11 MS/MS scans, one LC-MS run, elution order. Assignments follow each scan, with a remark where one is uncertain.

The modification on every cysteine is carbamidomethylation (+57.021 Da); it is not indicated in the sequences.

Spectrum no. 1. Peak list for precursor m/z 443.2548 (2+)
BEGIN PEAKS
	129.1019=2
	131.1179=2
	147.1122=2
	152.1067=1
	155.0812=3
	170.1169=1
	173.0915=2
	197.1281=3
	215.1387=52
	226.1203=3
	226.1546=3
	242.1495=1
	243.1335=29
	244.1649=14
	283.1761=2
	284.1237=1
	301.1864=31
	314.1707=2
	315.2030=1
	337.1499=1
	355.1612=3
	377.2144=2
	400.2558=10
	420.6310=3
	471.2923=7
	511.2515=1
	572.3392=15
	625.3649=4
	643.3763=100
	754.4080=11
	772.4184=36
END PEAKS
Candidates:
1. LQ[Deamidated]ATAVGPK (confident)
Modifications: deamidation on Q2
Precursor mass error: -1.9 ppm
Cleavages seen: 8 of 8
Peak identities: 147.1122 [y1] | 244.1649 [y2] | 301.1864 [y3] | 400.2558 [y4] | 471.2923 [y5] | 572.3392 [y6] | 643.3763 [y7] | 772.4184 [y8] | 243.1335 [b2] | 314.1707 [b3] | 129.1019 [y1-H2O] | 226.1546 [y2-H2O] | 283.1761 [y3-H2O] | 625.3649 [y7-H2O] | 754.4080 [y8-H2O] | 215.1387 [a2] | 155.0812 [GP internal] | 173.0915 [AT internal]

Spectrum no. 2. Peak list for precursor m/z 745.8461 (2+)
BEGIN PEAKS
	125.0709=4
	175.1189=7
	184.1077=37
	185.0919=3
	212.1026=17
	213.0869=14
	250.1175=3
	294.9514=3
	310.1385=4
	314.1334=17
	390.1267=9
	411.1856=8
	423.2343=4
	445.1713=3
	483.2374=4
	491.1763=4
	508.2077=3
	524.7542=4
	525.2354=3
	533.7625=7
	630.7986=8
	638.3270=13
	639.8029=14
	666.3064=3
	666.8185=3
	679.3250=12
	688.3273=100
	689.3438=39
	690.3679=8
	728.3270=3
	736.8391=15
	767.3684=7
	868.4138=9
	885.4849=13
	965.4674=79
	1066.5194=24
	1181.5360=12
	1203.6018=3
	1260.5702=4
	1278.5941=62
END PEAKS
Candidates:
1. NPPDTPTESQFTR selected as M+1 (leaning)
2. N[Deamidated]PPDTPTESQFTR (doubtful)
The 1 Da shift has two readings: isotope or deamidation.
Peak identities for the leading candidate: 175.1189 [y1] | 423.2343 [y3] | 638.3270 [y5] | 767.3684 [y6] | 868.4138 [y7] | 965.4674 [y8] | 483.2374 [y8++] | 1066.5194 [y9] | 533.7625 [y9++] | 1181.5360 [y10] | 1278.5941 [y11] | 639.8029 [y11++] | 688.3273 [y12++] | 212.1026 [b2] | 525.2354 [b5] | 524.7542 [y9-H2O++] | 630.7986 [y11-H2O++] | 679.3250 [y12-H2O++] | 508.2077 [b5-NH3] | 184.1077 [a2] | 736.8391 [prec-NH3++] | 185.0919 [PD-CO internal] | 213.0869 [PD internal] | 310.1385 [PPD internal] | 314.1334 [PDT internal] | 411.1856 [PPDT internal]

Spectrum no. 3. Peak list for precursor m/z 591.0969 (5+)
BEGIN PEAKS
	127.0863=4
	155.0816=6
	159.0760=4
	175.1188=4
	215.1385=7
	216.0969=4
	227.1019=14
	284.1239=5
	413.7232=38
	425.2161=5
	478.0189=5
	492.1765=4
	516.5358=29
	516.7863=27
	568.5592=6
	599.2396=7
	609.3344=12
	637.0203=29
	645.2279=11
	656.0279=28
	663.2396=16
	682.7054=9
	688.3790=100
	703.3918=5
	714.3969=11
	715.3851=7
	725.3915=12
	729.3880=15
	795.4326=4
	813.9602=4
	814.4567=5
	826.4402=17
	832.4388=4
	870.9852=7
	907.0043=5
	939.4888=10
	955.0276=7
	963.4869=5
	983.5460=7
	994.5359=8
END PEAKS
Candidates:
1. SAM[Oxidation]GEGGGPEPGPANAKWLKEGQNQLRR (fairly confident)
Modifications: oxidation on M3
Precursor mass error: +0.5 ppm
Cleavages seen: 11 of 27
Peak identities: 175.1188 [y1] | 814.4567 [y6] | 714.3969 [y11++] | 813.9602 [y13++] | 870.9852 [y14++] | 955.0276 [y16++] | 637.0203 [y16+++] | 983.5460 [y17++] | 656.0279 [y17+++] | 688.3790 [y18+++] | 159.0760 [b2] | 492.1765 [b5] | 663.2396 [b8] | 599.2396 [b8-CH4SO] | 645.2279 [b8-H2O] | 127.0863 [GP-CO internal] | 155.0816 [GP internal] | 227.1019 [PE internal] | 284.1239 [GPE internal]

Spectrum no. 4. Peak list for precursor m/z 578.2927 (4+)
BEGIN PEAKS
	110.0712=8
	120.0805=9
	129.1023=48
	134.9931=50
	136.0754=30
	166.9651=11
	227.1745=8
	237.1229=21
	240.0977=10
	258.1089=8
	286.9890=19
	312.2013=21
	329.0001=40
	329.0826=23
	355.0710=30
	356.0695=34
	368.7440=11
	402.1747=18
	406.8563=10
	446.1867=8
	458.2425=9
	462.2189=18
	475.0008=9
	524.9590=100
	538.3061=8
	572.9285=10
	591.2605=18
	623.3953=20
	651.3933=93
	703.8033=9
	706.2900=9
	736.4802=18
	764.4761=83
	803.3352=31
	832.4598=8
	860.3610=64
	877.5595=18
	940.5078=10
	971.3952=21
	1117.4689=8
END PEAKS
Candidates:
1. GLRGPGLIISTQEQGPDEGEEK (fairly confident)
Modifications: none
Precursor mass error: -3.6 ppm
Cleavages seen: 10 of 21
Peak identities: 462.2189 [y4] | 591.2605 [y5] | 706.2900 [y6] | 803.3352 [y7] | 402.1747 [y7++] | 860.3610 [y8] | 1117.4689 [y10] | 538.3061 [b6] | 651.3933 [b7] | 764.4761 [b8] | 877.5595 [b9] | 129.1023 [y1-H2O] | 971.3952 [y9-NH3] | 623.3953 [a7] | 736.4802 [a8] | 446.1867 [STQE internal]

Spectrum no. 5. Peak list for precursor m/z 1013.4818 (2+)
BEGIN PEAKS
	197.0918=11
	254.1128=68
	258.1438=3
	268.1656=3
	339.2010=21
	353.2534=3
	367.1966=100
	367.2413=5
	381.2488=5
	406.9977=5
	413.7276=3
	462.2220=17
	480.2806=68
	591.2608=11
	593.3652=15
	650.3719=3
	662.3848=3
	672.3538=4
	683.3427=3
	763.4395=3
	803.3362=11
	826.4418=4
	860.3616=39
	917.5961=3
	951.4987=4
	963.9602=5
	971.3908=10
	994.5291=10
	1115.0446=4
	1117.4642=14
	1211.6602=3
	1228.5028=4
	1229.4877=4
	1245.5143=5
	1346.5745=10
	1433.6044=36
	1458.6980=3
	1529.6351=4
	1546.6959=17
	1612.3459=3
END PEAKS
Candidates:
1. [Acetyl]-GPGLIISTQEQGPDEGEEK (confident)
Modifications: acetylation on the N-terminus
Precursor mass error: -2.4 ppm
Cleavages seen: 13 of 18
Peak identities: 462.2220 [y4] | 591.2608 [y5] | 803.3362 [y7] | 860.3616 [y8] | 1117.4642 [y10] | 1245.5143 [y11] | 1346.5745 [y12] | 1433.6044 [y13] | 1546.6959 [y14] | 963.9602 [y18++] | 197.0918 [b2] | 254.1128 [b3] | 367.1966 [b4] | 480.2806 [b5] | 593.3652 [b6] | 258.1438 [y2-H2O] | 971.3908 [y9-NH3] | 1228.5028 [y11-NH3] | 662.3848 [b7-H2O] | 763.4395 [b8-H2O] | 339.2010 [a4] | 268.1656 [PGL internal] | 381.2488 [PGLI internal]

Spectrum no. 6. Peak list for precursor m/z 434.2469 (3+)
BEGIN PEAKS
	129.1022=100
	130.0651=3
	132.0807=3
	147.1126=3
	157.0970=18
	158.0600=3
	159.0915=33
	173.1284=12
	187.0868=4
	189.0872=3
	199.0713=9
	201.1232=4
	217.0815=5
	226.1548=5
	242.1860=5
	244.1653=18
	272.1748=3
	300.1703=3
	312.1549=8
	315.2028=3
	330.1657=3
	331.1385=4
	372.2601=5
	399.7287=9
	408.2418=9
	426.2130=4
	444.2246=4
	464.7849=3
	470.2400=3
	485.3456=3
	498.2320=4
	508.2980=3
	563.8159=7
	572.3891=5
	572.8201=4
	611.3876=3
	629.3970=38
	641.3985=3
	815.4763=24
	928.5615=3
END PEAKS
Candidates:
1. GVQ[Deamidated]SLWGSLKPK (confident)
Modifications: deamidation on Q3
Precursor mass error: +0.1 ppm
Cleavages seen: 9 of 11
Peak identities: 147.1126 [y1] | 244.1653 [y2] | 372.2601 [y3] | 485.3456 [y4] | 629.3970 [y6] | 315.2028 [y6++] | 815.4763 [y7] | 408.2418 [y7++] | 928.5615 [y8] | 464.7849 [y8++] | 508.2980 [y9++] | 572.8201 [y10++] | 157.0970 [b2] | 226.1548 [y2-H2O] | 611.3876 [y6-H2O] | 399.7287 [y7-NH3++] | 563.8159 [y10-H2O++] | 129.1022 [a2] | 173.1284 [SL-CO internal] | 189.0872 [Q[Deamidated]S-CO internal] | 199.0713 [Q[Deamidated]S-H2O internal] | 201.1232 [SL internal] | 217.0815 [Q[Deamidated]S internal] | 242.1860 [LK internal] | 272.1748 [LW-CO internal] | 300.1703 [LW internal] | 312.1549 [Q[Deamidated]SL-H2O internal] | 330.1657 [Q[Deamidated]SL internal] | 331.1385 [WGS internal] | 444.2246 [SLWG internal] | 159.0915 [Imm-W]

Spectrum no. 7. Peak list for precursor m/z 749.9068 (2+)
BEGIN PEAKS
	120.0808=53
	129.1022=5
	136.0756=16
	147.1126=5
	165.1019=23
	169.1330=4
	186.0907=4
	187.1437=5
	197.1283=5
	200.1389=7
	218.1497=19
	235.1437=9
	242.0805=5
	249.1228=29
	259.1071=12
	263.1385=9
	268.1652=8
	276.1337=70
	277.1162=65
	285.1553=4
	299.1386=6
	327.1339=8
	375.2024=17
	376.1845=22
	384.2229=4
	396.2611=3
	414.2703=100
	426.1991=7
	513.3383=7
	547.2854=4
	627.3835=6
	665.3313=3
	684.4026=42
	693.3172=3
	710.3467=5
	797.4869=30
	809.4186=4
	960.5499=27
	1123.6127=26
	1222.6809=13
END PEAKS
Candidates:
1. FQVYYLGNVPVAK selected as M+1 (fairly confident)
Modifications: none
Cleavages seen: 10 of 12
Peak identities: 147.1126 [y1] | 218.1497 [y2] | 414.2703 [y4] | 513.3383 [y5] | 627.3835 [y6] | 684.4026 [y7] | 797.4869 [y8] | 960.5499 [y9] | 1123.6127 [y10] | 1222.6809 [y11] | 276.1337 [b2] | 375.2024 [b3] | 129.1022 [y1-H2O] | 200.1389 [y2-H2O] | 396.2611 [y4-H2O] | 259.1071 [b2-NH3] | 169.1330 [VP-CO internal] | 197.1283 [VP internal] | 235.1437 [VY-CO internal] | 263.1385 [VY internal] | 268.1652 [PVA internal] | 285.1553 [LGN internal] | 299.1386 [YY-CO internal] | 327.1339 [YY internal] | 384.2229 [LGNV internal] | 426.1991 [VYY internal] | 120.0808 [Imm-F] | 136.0756 [Imm-Y]

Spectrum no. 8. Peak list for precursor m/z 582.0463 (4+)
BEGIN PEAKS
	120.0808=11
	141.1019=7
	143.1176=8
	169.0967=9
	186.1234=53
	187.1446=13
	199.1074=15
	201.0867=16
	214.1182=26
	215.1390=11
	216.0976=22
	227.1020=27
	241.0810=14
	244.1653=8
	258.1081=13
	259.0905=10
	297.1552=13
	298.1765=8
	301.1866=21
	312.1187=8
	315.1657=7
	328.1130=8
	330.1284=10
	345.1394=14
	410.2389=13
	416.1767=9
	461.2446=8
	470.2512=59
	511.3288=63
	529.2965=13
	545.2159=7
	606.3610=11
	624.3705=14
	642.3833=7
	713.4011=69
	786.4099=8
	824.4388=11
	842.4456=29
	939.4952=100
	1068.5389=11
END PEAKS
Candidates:
1. NVTLTLAEEASQEPEMAPLGPK (confident)
Modifications: none
Precursor mass error: -0.4 ppm
Cleavages seen: 9 of 21
Peak identities: 244.1653 [y2] | 301.1866 [y3] | 713.4011 [y7] | 939.4952 [y9] | 470.2512 [y9++] | 1068.5389 [y10] | 214.1182 [b2] | 315.1657 [b3] | 529.2965 [b5] | 642.3833 [b6] | 461.2446 [y9-H2O++] | 297.1552 [b3-H2O] | 410.2389 [b4-H2O] | 624.3705 [b6-H2O] | 186.1234 [a2] | 141.1019 [AP-CO internal] | 169.0967 [AP internal] | 187.1446 [TL-CO internal] | 199.1074 [EP-CO internal] | 201.0867 [AE internal] | 215.1390 [TL internal] | 216.0976 [SQ internal] | 227.1020 [EP internal] | 241.0810 [EE-H2O internal] | 258.1081 [QE internal] | 259.0905 [EE internal] | 312.1187 [AEE-H2O internal] | 330.1284 [AEE internal] | 345.1394 [SQE internal] | 416.1767 [EASQ internal]

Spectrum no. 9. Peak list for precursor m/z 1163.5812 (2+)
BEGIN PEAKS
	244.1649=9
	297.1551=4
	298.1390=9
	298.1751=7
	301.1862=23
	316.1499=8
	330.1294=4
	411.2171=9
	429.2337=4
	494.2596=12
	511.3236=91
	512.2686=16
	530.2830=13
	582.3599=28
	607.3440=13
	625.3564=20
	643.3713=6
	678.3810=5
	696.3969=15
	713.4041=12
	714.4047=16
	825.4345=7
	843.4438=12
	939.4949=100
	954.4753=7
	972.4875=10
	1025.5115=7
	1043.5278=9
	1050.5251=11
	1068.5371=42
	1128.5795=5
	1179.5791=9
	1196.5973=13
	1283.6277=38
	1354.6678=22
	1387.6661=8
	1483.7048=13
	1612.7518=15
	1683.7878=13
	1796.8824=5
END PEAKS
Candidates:
1. N[Deamidated]VTLTLAEEASQEPEMAPLGPK (confident)
Modifications: deamidation on N1
Precursor mass error: +2.9 ppm
Cleavages seen: 16 of 21
Peak identities: 244.1649 [y2] | 301.1862 [y3] | 511.3236 [y5] | 582.3599 [y6] | 713.4041 [y7] | 939.4949 [y9] | 1068.5371 [y10] | 1196.5973 [y11] | 1283.6277 [y12] | 1354.6678 [y13] | 1483.7048 [y14] | 1612.7518 [y15] | 1683.7878 [y16] | 1796.8824 [y17] | 316.1499 [b3] | 429.2337 [b4] | 530.2830 [b5] | 643.3713 [b6] | 714.4047 [b7] | 843.4438 [b8] | 972.4875 [b9] | 1043.5278 [b10] | 1387.6661 [b13] | 1050.5251 [y10-H2O] | 1179.5791 [y11-NH3] | 298.1390 [b3-H2O] | 512.2686 [b5-H2O] | 625.3564 [b6-H2O] | 696.3969 [b7-H2O] | 825.4345 [b8-H2O] | 954.4753 [b9-H2O] | 1025.5115 [b10-H2O] | 330.1294 [AEE internal]

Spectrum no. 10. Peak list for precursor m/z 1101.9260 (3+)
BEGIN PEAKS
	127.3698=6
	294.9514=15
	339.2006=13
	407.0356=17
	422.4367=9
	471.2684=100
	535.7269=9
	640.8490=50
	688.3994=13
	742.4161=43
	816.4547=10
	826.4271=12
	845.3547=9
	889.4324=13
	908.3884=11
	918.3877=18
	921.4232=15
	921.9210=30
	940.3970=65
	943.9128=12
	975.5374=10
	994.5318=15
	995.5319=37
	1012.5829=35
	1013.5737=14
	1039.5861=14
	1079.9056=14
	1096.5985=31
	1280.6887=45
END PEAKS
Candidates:
1. FKELGIQPVPLQTITNEN[Deamidated]PSGPSLGTIPQAR (doubtful)
2. FKELGIQPVPLQTITNENPSGPSLGTIPQAR selected as M+1 (doubtful)
3. FKELGIQPVPLQTITN[Deamidated]ENPSGPSLGTIPQAR (doubtful)
4. FKELGIQPVPLQ[Deamidated]TITNENPSGPSLGTIPQAR (doubtful)
Peak identities for the leading candidate: 471.2684 [y4] | 742.4161 [y7] | 1039.5861 [y10] | 1096.5985 [y11] | 1280.6887 [y13] | 640.8490 [y13++] | 688.3994 [b6] | 816.4547 [b7] | 1012.5829 [b9] | 339.2006 [IQP internal]

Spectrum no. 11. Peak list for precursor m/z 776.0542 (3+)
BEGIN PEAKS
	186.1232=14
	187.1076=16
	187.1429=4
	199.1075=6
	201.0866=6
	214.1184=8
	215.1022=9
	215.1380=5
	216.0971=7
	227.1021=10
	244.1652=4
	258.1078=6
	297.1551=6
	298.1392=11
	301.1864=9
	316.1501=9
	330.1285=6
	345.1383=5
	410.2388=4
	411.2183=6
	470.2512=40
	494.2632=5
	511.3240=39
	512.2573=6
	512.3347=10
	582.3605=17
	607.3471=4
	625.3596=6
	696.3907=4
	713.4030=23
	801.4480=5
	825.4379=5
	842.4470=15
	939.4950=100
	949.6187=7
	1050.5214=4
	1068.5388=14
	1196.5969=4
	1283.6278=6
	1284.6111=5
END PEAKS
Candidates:
1. N[Deamidated]VTLTLAEEASQEPEMAPLGPK (confident)
Modifications: deamidation on N1
Precursor mass error: -0.1 ppm
Cleavages seen: 12 of 21
Peak identities: 244.1652 [y2] | 301.1864 [y3] | 511.3240 [y5] | 582.3605 [y6] | 713.4030 [y7] | 842.4470 [y8] | 939.4950 [y9] | 470.2512 [y9++] | 1068.5388 [y10] | 1196.5969 [y11] | 1283.6278 [y12] | 215.1022 [b2] | 316.1501 [b3] | 1050.5214 [y10-H2O] | 298.1392 [b3-H2O] | 625.3596 [b6-H2O] | 696.3907 [b7-H2O] | 825.4379 [b8-H2O] | 187.1076 [a2] | 187.1429 [TL-CO internal] | 199.1075 [EP-CO internal] | 201.0866 [AE internal] | 215.1380 [TL internal] | 216.0971 [SQ internal] | 227.1021 [EP internal] | 258.1078 [QE internal] | 330.1285 [AEE internal] | 345.1383 [SQE internal]

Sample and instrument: The sample comes from Homo sapiens. The digesting enzyme was trypsin. Fragmentation was carried out by HCD.